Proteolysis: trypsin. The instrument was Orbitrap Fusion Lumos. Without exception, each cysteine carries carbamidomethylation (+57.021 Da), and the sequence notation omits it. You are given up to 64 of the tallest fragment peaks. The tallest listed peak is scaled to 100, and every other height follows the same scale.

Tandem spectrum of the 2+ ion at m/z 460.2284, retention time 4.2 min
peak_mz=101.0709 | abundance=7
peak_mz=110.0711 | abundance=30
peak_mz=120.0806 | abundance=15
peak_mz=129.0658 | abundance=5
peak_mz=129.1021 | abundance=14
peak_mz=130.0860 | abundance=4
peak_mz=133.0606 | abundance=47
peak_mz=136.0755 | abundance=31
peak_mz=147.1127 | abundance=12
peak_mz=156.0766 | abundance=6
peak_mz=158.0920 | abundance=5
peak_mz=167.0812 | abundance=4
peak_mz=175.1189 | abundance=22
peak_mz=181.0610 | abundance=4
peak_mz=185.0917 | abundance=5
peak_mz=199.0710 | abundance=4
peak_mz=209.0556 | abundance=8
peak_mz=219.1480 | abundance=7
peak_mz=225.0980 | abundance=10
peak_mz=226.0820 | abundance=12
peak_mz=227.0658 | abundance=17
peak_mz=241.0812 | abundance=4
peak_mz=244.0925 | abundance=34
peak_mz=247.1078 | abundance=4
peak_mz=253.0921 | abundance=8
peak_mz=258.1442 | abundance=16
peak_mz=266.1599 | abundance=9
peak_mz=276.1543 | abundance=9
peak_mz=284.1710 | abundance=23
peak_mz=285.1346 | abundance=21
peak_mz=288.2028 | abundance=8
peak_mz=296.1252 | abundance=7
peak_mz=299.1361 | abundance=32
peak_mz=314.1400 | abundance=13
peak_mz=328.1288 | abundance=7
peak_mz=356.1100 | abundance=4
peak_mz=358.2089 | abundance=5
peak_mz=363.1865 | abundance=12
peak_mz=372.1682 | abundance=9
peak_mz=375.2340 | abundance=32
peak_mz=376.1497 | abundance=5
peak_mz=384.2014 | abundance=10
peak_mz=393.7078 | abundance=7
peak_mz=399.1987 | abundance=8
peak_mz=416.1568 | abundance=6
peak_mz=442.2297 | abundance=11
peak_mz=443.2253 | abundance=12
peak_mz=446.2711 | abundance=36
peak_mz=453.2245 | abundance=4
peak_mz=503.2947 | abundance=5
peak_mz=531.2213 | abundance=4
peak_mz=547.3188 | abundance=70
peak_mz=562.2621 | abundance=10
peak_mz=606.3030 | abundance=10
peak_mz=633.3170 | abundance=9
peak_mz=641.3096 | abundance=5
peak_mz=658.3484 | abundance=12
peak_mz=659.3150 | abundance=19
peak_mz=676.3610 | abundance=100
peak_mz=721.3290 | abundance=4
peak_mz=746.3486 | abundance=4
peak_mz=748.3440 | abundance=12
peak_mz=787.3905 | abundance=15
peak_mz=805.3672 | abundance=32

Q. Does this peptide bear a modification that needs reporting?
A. No, none.

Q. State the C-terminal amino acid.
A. Arginine, i.e. R.

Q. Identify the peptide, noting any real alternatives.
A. DQETASLR
Confidence in the match: 99%

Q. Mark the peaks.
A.
* 175.12 = y1
* 288.20 = y2
* 375.23 = y3
* 446.27 = y4
* 547.32 = y5
* 676.36 = y6
* 244.09 = b2
* 158.09 = y1-NH3
* 358.21 = y3-NH3
* 658.35 = y6-H2O
* 787.39 = y7-NH3
* 393.71 = y7-H2O++
* 226.08 = b2-H2O
* 227.07 = b2-NH3
* 356.11 = b3-NH3
* 101.07 = imm Q
Likely interfering peptide: VFHSYSPYDHK, charge 3, m/z 460.55; its peaks: y1 147.11, y2 284.17, b3 384.20, y3 399.20, y4 562.26, y5 659.32, b6 721.33, y6 746.35